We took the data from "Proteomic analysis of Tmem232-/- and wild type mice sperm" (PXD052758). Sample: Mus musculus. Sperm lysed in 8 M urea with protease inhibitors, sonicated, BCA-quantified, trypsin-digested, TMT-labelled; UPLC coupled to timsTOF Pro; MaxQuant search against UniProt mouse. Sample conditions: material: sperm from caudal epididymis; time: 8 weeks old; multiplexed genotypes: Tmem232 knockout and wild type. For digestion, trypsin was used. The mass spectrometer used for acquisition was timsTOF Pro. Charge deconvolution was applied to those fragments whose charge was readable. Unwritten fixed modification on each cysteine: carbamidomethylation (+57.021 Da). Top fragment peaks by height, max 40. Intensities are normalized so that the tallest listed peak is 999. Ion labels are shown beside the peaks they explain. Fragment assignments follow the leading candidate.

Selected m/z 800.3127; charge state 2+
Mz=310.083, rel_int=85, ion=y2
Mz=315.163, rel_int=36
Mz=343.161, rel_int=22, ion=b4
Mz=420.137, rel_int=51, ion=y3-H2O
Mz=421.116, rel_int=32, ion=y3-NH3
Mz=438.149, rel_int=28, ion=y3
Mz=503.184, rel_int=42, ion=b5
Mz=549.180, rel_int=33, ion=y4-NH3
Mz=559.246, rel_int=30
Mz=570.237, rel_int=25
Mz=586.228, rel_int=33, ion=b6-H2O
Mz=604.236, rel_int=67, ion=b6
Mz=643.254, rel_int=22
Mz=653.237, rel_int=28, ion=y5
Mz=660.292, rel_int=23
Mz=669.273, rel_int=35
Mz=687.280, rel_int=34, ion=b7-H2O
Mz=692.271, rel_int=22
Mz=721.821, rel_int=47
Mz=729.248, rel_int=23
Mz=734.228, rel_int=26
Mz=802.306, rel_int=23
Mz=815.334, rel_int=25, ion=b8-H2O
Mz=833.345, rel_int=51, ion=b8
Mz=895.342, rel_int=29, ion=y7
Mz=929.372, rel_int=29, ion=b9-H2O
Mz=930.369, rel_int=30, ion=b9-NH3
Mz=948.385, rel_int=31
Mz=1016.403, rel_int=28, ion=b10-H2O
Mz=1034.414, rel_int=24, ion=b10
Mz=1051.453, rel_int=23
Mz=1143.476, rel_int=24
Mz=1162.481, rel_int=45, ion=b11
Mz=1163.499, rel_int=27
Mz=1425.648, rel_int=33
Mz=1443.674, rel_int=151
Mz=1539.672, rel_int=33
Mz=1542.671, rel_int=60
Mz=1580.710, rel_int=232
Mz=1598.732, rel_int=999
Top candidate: GEGVCTTQNSQQCM
Reliability: confident
Elemental formula: C59H98N20O26S3 | Precursor mass error: -0.9 ppm | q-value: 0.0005 | Peptide ends: one end was not made by the enzyme